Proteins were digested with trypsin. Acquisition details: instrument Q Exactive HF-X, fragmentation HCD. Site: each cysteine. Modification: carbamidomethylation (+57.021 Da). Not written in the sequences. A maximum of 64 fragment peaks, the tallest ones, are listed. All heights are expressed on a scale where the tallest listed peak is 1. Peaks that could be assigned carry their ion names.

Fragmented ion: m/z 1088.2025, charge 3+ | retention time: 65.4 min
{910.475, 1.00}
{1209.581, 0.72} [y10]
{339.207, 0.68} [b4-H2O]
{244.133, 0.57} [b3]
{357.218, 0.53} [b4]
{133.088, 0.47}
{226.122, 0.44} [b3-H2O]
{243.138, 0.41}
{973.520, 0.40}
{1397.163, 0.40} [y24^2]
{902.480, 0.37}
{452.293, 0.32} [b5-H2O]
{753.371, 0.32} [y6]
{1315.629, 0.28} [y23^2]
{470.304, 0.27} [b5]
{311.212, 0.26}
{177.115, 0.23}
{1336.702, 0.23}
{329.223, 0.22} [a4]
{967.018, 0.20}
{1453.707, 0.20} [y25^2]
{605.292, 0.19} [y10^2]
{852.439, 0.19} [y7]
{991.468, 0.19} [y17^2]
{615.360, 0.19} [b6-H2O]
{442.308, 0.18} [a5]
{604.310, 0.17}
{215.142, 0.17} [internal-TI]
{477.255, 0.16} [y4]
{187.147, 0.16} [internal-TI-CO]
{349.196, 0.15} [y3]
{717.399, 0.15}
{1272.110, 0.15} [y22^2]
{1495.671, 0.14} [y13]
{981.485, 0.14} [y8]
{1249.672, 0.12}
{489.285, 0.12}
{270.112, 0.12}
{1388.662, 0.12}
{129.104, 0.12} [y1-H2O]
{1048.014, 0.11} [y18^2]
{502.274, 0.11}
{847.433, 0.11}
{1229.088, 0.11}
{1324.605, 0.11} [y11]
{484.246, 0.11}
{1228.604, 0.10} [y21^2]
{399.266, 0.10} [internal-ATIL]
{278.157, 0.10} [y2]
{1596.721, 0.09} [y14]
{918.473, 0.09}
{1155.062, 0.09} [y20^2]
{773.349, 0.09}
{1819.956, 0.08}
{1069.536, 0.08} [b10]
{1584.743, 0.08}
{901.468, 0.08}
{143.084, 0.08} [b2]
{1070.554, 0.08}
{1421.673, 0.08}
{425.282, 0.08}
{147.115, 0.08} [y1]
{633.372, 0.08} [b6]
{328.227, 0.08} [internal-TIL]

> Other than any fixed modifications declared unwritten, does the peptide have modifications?
No, none.

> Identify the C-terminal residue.
Residue: lysine (K).

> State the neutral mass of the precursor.
3261.586 Da, which is the difference m/z − 1.00728 multiplied by 3.

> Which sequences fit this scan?
1) AATILYSSFDVIKEQTGNDPMEVFEQAMK [0.90]
Probably mixed in: LEIPGDTLSYIAGQIDSNIR (2+, m/z 1088.08): b2 (243.138), y4 (489.285), y5 (604.310), y6 (717.399), y8 (902.480), y9 (973.520), y11 (1249.672), y12 (1336.702)